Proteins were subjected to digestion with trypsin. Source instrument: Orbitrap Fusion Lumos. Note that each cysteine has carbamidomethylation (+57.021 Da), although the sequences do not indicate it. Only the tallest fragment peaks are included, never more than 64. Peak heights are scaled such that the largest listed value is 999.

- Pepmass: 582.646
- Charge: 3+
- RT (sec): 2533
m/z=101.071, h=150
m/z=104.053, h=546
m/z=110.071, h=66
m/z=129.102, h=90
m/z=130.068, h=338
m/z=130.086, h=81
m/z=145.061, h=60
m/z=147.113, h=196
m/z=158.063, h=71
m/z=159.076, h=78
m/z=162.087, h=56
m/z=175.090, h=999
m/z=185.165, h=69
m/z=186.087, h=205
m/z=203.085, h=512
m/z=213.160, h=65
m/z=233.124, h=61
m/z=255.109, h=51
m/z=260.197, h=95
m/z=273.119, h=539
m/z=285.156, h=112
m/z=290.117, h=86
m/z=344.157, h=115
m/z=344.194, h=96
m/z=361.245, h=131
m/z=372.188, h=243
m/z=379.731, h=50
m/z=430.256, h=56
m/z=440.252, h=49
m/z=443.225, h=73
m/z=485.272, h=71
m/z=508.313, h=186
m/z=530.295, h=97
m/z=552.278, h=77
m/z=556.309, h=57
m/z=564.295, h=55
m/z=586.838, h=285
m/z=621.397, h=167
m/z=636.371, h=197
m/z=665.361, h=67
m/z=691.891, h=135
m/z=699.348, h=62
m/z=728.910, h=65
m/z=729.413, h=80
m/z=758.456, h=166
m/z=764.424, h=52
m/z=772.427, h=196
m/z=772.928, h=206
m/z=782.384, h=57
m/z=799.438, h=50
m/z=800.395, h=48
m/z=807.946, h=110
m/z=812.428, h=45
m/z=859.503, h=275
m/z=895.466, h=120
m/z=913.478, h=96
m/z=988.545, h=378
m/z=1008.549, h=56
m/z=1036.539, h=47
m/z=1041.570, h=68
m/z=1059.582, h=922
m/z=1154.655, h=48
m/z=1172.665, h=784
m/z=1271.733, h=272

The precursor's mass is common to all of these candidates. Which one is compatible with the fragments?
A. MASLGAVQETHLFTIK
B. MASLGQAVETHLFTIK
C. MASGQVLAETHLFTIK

It is C, MASGQVLAETHLFTIK.

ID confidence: 0.99
Ions assigned:
101.071 imm(Q)
104.053 imm(M)
110.071 imm(H)
129.102 y1-H2O
130.086 y1-NH3
145.061 int SG
147.113 y1
159.076 int AS
175.090 a2
185.165 int VL-CO
186.087 int GQ
203.085 b2
213.160 int VL
255.109 int SGQ-H2O
260.197 y2
273.119 int SGQ
285.156 int GQV
290.117 b3
344.157 int ASGQ
361.245 y3
372.188 int SGQV
379.731 y6^2+
430.256 y7^2+
508.313 y4
530.295 y9^2+
586.838 y10^2+
621.397 y5
636.371 y11^2+
691.891 y12-NH3^2+
728.910 y13^2+
729.413 y13^2+ 13C
758.456 y6
772.427 y14^2+
772.928 y14^2+ 13C
799.438 y15-NH3^2+
807.946 y15^2+
859.503 y7
988.545 y8
1041.570 y9-H2O
1059.582 y9
1154.655 y10-H2O
1172.665 y10
1271.733 y11